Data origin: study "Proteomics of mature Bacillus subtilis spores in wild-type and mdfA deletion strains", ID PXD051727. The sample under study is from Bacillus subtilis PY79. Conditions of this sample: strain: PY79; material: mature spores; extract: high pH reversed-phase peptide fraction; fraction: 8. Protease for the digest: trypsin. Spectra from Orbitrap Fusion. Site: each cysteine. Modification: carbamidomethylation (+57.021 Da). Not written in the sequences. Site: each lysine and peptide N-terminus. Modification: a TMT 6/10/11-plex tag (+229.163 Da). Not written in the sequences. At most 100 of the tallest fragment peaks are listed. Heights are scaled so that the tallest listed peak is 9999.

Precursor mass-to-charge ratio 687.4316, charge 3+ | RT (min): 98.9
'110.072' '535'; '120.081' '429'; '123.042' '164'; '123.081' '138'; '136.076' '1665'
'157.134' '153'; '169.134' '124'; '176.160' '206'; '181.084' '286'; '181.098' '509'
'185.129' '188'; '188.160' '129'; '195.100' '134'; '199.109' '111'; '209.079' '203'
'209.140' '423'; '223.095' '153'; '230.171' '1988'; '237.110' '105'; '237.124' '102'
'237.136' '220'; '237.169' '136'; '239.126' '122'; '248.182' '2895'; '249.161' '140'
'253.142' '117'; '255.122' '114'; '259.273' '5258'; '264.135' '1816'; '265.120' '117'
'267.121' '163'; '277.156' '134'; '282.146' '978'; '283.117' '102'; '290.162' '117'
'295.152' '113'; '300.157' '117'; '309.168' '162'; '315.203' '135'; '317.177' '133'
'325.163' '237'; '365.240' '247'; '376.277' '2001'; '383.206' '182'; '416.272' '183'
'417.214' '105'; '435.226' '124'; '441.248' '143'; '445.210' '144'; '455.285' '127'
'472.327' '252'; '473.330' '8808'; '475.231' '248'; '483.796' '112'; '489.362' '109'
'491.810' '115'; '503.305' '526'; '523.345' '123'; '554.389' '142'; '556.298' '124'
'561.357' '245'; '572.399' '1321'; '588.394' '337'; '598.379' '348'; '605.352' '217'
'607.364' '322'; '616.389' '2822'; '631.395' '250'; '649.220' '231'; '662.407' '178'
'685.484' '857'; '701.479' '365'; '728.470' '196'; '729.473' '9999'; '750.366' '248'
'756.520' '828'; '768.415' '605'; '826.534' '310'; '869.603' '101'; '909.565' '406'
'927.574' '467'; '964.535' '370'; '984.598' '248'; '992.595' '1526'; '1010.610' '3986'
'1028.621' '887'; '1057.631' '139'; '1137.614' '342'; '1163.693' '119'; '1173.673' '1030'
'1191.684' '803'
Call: SVSLLPTTYIAIVPK
Chance of being right: 99%
Competing matches: -
PTMs: only the fixed ones | Formula: C92[13C]8H168N18[15N]2O25 | Error: +1.5 ppm | Matched intensity: 66% | Bond coverage: 13 of 14 | Order not fixed by the main ion series: S1-V2
Peak labels: immonium Y (136.076); internal-IA-CO (157.134); internal-PT-H2O (181.098); internal-IA (185.129); internal-PT (199.109); intact tag (230.171); internal-TY-CO (237.124); y2²⁺ (237.169); internal-YI-CO (249.161); internal-TY (265.120); internal-YI (277.156); internal-PTT-H2O (282.146); internal-PTT (300.157); y1 (376.277); b2 (416.272); y2 (473.330); b3 (503.305); y3-H2O (554.389); y3 (572.399); a4 (588.394); b4-H2O (598.379); b4 (616.389); y4 (685.484); a5 (701.479); b5 (729.473); y5 (756.520); b6 (826.534); y6 (869.603); b7-H2O (909.565); b7 (927.574); b8-H2O (1010.610); b8 (1028.621); a9 (1163.693); b9-H2O (1173.673); b9 (1191.684)